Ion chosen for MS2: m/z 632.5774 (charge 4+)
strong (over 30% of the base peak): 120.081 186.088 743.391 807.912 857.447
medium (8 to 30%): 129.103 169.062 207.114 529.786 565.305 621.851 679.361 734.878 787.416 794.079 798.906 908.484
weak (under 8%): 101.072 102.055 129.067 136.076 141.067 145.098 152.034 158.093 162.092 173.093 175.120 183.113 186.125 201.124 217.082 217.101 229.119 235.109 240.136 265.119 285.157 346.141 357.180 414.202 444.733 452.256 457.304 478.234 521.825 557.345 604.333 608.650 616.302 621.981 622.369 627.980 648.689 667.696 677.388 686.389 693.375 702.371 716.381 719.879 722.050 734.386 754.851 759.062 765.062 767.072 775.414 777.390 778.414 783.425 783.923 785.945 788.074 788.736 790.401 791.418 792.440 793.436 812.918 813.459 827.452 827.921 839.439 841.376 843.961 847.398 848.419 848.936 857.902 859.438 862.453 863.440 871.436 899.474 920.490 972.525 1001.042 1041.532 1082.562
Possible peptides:
1) FSEYGKEISDEEAEELLKRVR | firm
Chemical formula: C110H175N29O39 | Monoisotopic mass: 2526.2602 Da | Bonds covered: 13 of 20 | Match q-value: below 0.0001 | From protein: 2-isopropylmalate synthase 2 (DEACI_2848, A0A8S0VXX2) | Protein positions: 363-383 | Organism: Acididesulfobacillus acetoxydans | Neutral mass: 2526.280 Da
Peak annotations: Imm-E 102.055, Imm-F 120.081, Imm-Y 136.076, y1-NH3+ 158.093, y1+ 175.120, a2+ 207.114, b2-H2O+ 217.101, b2+ 235.109, b3-H2O+ 346.141, y7++ 457.304, internal EYGK 478.234, y8++ 521.825, y9++ 557.345, y16+++ 648.689, y17+++ 667.696, y11-H2O++ 677.388, y11++ 686.389, y18+++ 722.050, y19+++ 765.062, y13-H2O++ 778.414, y13++ 787.416, y20+++ 794.079, b7+ 841.376, y14++ 843.961, y15-H2O++ 899.474, y15++ 908.484, y16++ 972.525, y17++ 1001.042, y18++ 1082.562

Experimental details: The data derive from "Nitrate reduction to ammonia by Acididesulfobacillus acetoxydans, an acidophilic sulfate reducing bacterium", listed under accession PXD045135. The sample was taken from Acididesulfobacillus acetoxydans. Recorded for this sample: strain: DSM 29876; material: cells; medium: anoxic basal medium with glycerol and yeast extract; time: mid-exponential phase; treatment: sulfate as electron acceptor (20 mM sulfate). Protein digestion was performed with trypsin. Instrument: Orbitrap Exploris 480 (fragmentation by HCD).